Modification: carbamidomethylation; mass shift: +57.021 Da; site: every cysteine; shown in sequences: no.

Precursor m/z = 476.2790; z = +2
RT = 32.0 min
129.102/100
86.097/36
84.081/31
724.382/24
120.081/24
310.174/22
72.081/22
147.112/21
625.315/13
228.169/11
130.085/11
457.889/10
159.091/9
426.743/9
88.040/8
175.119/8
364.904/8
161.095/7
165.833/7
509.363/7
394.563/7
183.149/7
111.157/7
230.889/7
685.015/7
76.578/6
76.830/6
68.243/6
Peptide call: VKVLSDYK, probability 99%
Modifications: none; Molecular formula: C44H74N10O13; Monoisotopic mass: 950.5437 Da; Mass error: -0.2 ppm; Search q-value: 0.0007; Organism: Bacillus atrophaeus
Peak labels:
129.102/100 (y1-H2O)
86.097/36 (imm L/I)
84.081/31 (imm K-NH3)
724.382/24 (y6)
120.081/24 (n/a)
310.174/22 (y2)
72.081/22 (imm V)
147.112/21 (y1)
625.315/13 (y5)
228.169/11 (b2)
130.085/11 (y1-NH3)
457.889/10 (n/a)
159.091/9 (n/a)
426.743/9 (y7^2)
88.040/8 (imm D)
175.119/8 (n/a)
364.904/8 (n/a)
161.095/7 (n/a)
165.833/7 (n/a)
509.363/7 (n/a)
394.563/7 (n/a)
183.149/7 (n/a)
111.157/7 (n/a)
230.889/7 (n/a)
685.015/7 (n/a)
76.578/6 (n/a)
76.830/6 (n/a)
68.243/6 (n/a)

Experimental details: The sample was obtained from Bacillus atrophaeus ATCC 9372. Sample details: strain: ATCC 9372; material: spores; extract: SDS-PAGE single band, trypsin digest. The proteins underwent trypsin digestion. Note that the instrument was Q Exactive HF.